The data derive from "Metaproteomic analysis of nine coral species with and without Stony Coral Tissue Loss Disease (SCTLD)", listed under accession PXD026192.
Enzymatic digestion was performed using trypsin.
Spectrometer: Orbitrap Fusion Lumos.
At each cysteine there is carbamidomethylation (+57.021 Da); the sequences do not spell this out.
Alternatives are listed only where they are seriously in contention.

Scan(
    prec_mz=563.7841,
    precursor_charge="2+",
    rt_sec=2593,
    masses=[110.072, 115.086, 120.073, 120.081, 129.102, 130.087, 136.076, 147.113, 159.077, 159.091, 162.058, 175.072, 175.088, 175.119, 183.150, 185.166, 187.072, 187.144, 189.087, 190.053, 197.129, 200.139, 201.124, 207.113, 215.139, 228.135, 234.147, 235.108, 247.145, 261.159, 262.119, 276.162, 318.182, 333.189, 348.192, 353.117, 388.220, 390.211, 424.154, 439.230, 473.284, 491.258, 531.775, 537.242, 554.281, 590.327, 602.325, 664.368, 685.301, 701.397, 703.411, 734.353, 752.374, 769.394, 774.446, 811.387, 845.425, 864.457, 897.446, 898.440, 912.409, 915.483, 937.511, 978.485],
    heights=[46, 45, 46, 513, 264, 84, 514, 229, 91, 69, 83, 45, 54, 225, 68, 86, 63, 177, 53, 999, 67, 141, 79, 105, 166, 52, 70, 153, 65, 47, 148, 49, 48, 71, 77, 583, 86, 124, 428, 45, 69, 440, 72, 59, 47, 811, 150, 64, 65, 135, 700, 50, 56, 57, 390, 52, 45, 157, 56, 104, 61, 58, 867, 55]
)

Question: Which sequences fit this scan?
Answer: [Acetyl]-M[Oxidation]YGIITGGTR, 0.99

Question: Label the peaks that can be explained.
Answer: [(136.08, "Imm-Y"), (162.06, "a1+"), (175.12, "y1+"), (190.05, "b1+"), (333.19, "y3+"), (353.12, "b2+"), (390.21, "y4+"), (491.26, "y5+"), (774.45, "y8+"), (937.51, "y9+")]

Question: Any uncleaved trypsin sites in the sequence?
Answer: None were missed.

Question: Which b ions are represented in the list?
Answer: b1 and b2.

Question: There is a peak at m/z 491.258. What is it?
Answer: m/z: 491.258 | Ion: y5+ | Description: the last 5 residues (TGGTR), charge 1+